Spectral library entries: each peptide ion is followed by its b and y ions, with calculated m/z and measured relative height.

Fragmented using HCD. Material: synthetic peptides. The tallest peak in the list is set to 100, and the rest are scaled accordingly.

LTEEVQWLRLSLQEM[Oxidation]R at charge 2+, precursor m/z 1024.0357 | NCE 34
* 175.12 [100] <y1>
* 215.14 [31] <b2>
* 322.15 [59] <y2>
* 473.22 [74] <b4>
* 572.29 [31] <b5>
* 700.35 [17] <b6>
* 779.37 [17] <y6>
* 787.93 [25] <y12 2+>
* 852.45 [28] <y13 2+>
* 886.43 [28] <b7>
* 1155.62 [19] <b9>
* 1355.73 [21] <b11>
* 1468.82 [31] <b12>
* 1596.87 [27] <b13>
* 1725.92 [73] <b14>

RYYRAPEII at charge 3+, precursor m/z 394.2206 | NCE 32
* 132.10 [44] <y1>
* 320.17 [11] <b2>
* 355.69 [10] <b5 2+>
* 404.22 [7] <b6 2+>
* 468.74 [100] <b7 2+>
* 483.24 [3] <b3>
* 525.28 [3] <b8 2+>

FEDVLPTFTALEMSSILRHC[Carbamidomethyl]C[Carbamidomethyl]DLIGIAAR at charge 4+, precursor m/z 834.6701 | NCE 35
* 175.12 [46] <y1>
* 246.16 [7] <y2>
* 277.12 [50] <b2>
* 392.15 [100] <b3>
* 429.21 [17] <y11 3+>
* 487.30 [15] <y5>
* 491.21 [13] <b4>
* 600.38 [7] <y6>
* 604.30 [9] <b5>
* 713.47 [39] <y7>
* 721.36 [6] <y12 2+>
* 777.90 [12] <y13 2+>
* 834.45 [94] <y14 2+>
* 845.43 [7] <y22 3+>
* 877.96 [10] <y15 2+>
* 921.48 [23] <y16 2+>
* 987.00 [30] <y17 2+>
* 1020.52 [21] <y27 3+>
* 1051.52 [49] <y18 2+>
* 1108.06 [31] <y19 2+>
* 1143.58 [37] <y20 2+>
* 1194.10 [29] <y21 2+>
* 1267.64 [18] <y22 2+>
* 1285.61 [13] <y11>
* 1318.16 [20] <y23 2+>
* 1366.69 [11] <y24 2+>

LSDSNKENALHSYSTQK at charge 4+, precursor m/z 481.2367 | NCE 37
* 147.11 [100] <y1>
* 201.12 [30] <b2>
* 275.17 [22] <y2>
* 376.22 [21] <y3>
* 425.71 [39] <y7 2+>
* 463.25 [39] <y4>
* 517.77 [9] <y9 2+>
* 603.62 [13] <y16 3+>
* 626.31 [34] <y5>
* 639.31 [11] <y11 2+>
* 703.36 [30] <y12 2+>
* 713.35 [85] <y6>
* 850.41 [53] <y7>
* 959.44 [21] <b9>

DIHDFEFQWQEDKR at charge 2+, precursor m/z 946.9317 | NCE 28
* 175.12 [29] <y1>
* 303.21 [93] <y2>
* 366.18 [65] <b3>
* 418.24 [15] <y3>
* 481.20 [70] <b4>
* 547.28 [11] <y4>
* 628.27 [24] <b5>
* 675.34 [15] <y5>
* 757.32 [33] <b6>
* 764.35 [100] <y11 2+>
* 832.88 [32] <y12 2+>
* 861.42 [29] <y6>
* 904.38 [17] <b7>
* 989.48 [19] <y7>
* 1136.55 [22] <y8>
* 1218.52 [9] <b9>
* 1265.59 [20] <y9>
* 1412.66 [15] <y10>
* 1527.69 [14] <y11>

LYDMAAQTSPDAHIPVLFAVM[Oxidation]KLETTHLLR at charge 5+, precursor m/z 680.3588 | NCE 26
* 175.12 [15] <y1>
* 277.15 [42] <b2>
* 370.72 [4] <y6 2+>
* 392.18 [56] <b3>
* 523.22 [8] <b4>
* 594.26 [15] <b5>
* 628.70 [29] <y16 3+>
* 629.35 [18] <y10 2+>
* 714.41 [7] <y12 2+>
* 787.94 [14] <y13 2+>
* 806.45 [55] <y21 3+>
* 835.46 [45] <y22 3+>
* 844.48 [7] <y14 2+>
* 869.14 [65] <y23 3+>
* 869.48 [100] <y7>
* 911.83 [20] <y24 3+>
* 935.51 [34] <y25 3+>
* 942.54 [54] <y16 2+>
* 959.19 [20] <y26 3+>